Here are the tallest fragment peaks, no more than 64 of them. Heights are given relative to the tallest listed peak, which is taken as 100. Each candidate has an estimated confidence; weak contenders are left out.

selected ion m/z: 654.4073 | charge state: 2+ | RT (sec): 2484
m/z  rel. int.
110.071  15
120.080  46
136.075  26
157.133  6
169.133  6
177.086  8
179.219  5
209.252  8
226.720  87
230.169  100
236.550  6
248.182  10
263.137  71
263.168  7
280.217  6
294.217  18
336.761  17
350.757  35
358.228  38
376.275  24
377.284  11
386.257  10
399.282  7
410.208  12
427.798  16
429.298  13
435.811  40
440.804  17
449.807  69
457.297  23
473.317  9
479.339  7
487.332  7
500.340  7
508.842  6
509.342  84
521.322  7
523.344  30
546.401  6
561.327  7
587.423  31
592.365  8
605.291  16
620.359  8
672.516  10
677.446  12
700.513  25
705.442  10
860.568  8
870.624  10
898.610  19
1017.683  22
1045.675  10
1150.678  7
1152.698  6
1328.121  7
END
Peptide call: [TMT6plex]-K[TMT6plex]LPTFPF
Confidence: 95%
Alternatives: none close
PTMs: a TMT 6/10/11-plex tag on the N-terminus and a TMT 6/10/11-plex tag on K1
Theoretical neutral mass: 1306.8055 Da
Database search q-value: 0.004
Matched peaks:
- y2, 263.14
- y3, 410.21
- b1, 587.42
- b2, 700.51
- b4, 898.61
- b4²⁺, 449.81
- b5, 1045.68
- b5²⁺, 523.34
- b4-H2O²⁺, 440.80
- a2, 672.52
- a4, 870.62
- a5, 1017.68
- Imm-F, 120.08
- cleaved tag, 230.17

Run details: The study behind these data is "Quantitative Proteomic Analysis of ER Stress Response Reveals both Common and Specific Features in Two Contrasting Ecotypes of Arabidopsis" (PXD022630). The sample comes from Arabidopsis thaliana. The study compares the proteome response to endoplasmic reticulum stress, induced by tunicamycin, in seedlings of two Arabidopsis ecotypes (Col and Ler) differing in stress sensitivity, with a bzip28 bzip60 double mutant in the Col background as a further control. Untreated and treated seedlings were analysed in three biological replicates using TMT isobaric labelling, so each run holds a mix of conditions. Sample details: material: whole seedlings. The proteins underwent trypsin digestion. These are HCD spectra acquired on Q Exactive.